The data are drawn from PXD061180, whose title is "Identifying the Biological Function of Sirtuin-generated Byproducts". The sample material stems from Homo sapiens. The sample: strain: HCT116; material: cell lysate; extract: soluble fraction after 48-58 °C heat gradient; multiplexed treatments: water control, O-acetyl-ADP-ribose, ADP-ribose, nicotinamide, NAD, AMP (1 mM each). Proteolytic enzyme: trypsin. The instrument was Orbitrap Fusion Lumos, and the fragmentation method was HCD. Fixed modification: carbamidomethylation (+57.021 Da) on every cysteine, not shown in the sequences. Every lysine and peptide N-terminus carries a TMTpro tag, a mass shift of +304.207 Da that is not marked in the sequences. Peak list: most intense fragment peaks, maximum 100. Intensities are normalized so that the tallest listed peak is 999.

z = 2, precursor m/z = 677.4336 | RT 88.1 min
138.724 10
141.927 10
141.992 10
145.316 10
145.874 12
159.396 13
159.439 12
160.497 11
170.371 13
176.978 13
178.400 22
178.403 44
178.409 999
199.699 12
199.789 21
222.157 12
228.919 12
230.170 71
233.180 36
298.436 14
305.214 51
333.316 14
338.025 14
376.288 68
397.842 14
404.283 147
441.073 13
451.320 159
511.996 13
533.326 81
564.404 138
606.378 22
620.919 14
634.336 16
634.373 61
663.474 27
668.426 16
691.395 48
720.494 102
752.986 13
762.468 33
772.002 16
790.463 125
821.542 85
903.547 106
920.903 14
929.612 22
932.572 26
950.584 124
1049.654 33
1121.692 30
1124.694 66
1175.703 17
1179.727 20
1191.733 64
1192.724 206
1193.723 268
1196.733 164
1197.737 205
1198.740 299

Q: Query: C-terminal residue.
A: Residue: lysine (K).

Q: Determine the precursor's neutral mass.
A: Take the m/z, subtract 1.00728, multiply what remains by 2, and you get 1352.853 Da.

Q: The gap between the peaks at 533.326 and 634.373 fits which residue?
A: Subtraction gives 101.047, which matches the residue mass of threonine (T) (101.048).

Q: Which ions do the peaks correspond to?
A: cleaved tag (305.21) | a1 (376.29) | b1 (404.28) | y1 (451.32) | b2 (533.33) | y2 (564.40) | a3 (606.38) | b3 (634.37) | y3 (663.47) | precursor-H2O++ (668.43) | b4 (691.40) | y4 (720.49) | a5 (762.47) | b5 (790.46) | y5 (821.54) | b6 (903.55) | y6-H2O (932.57) | y6 (950.58)

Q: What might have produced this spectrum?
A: VETGVLK
Probability: 99%